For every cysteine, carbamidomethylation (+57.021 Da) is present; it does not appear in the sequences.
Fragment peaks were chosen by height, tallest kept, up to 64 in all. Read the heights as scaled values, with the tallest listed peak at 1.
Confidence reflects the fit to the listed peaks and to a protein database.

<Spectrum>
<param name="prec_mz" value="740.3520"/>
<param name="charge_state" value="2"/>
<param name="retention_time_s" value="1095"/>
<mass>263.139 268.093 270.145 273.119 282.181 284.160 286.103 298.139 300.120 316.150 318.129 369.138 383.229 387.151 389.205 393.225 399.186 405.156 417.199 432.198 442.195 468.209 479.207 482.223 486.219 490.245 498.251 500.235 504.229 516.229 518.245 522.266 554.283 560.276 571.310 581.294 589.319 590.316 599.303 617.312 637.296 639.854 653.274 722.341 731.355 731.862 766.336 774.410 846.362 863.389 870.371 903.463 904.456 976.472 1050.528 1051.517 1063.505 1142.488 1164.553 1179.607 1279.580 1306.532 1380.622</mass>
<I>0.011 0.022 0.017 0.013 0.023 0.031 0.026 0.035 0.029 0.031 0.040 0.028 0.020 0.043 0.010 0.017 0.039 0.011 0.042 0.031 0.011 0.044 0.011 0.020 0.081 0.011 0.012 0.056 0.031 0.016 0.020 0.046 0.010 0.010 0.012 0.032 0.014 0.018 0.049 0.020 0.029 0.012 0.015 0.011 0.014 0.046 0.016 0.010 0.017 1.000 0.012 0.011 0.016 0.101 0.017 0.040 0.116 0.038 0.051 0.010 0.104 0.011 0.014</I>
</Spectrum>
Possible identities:
#1 VTDTSIPEDEAFR: 0.99
Molecular formula: C63H98N16O25 | Bond coverage: 10 of 12 | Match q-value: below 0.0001 | Order not fixed by the main ion series: A11-R13
Fragment ions: 298.139 is b(3)-H2O+; 300.120 is int TDT-H2O; 316.150 is b(3)+; 318.129 is int TDT; 389.205 is a(4)+; 393.225 is y(3)+; 399.186 is b(4)-H2O+; 417.199 is b(4)+; 432.198 is y(7)++; 486.219 is b(5)-H2O+; 504.229 is b(5)+; 522.266 is y(4)+; 589.319 is a(6)+; 599.303 is b(6)-H2O+; 617.312 is b(6)+; 637.296 is y(5)+; 766.336 is y(6)+; 846.362 is y(7)-NH3+; 863.389 is y(7)+; 976.472 is y(8)+; 1063.505 is y(9)+; 1164.553 is y(10)+; 1279.580 is y(11)+; 1380.622 is y(12)+

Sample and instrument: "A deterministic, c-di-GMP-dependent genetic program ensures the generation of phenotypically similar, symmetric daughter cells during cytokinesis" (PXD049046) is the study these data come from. This sample is of Myxococcus xanthus origin. Sample conditions: material: cells; treatment: biotin 100 µM and cephalexin 35 µg/ml; time: 4 h; medium: 1% CTT liquid medium; extract: streptavidin enrichment of biotinylated proteins, on-bead tryptic digest. The proteins had been digested by trypsin. MS instrument: Orbitrap Exploris 480 | fragmentation: HCD.